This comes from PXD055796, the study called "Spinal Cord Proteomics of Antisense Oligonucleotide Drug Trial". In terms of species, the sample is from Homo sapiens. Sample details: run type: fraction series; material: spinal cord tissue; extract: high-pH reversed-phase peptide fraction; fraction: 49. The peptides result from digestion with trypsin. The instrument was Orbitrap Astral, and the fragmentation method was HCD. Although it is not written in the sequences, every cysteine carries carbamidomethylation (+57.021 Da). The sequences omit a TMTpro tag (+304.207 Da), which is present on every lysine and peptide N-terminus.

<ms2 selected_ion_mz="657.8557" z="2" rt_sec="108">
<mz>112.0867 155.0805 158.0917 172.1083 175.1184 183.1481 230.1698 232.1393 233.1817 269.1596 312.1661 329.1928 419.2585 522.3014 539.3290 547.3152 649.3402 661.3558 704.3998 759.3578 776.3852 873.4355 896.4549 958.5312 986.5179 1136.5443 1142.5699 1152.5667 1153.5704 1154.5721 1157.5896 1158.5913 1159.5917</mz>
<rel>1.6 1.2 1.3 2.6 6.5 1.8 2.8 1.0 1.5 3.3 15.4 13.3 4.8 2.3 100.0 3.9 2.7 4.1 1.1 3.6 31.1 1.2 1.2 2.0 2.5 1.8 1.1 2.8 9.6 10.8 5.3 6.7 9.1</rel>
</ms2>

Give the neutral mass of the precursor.
The expression (m/z − 1.00728) × 2 evaluates to 1313.697 Da.

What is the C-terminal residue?
The residue is arginine (R).

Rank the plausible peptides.
NQNDPLPGR
Estimated probability: 0.99

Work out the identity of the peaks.
175.12 y1; 232.14 y2; 329.19 y3; 539.33 y5; 896.45 y8; 419.26 b1; 547.32 b2; 661.36 b3; 776.39 b4; 873.44 b5; 986.52 b6; 158.09 y1-NH3; 312.17 y3-NH3; 522.30 y5-NH3; 759.36 b4-NH3; 958.53 a6; 649.34 p-NH3 2+; 155.08 internal-PG; 112.09 imm(R-NH3)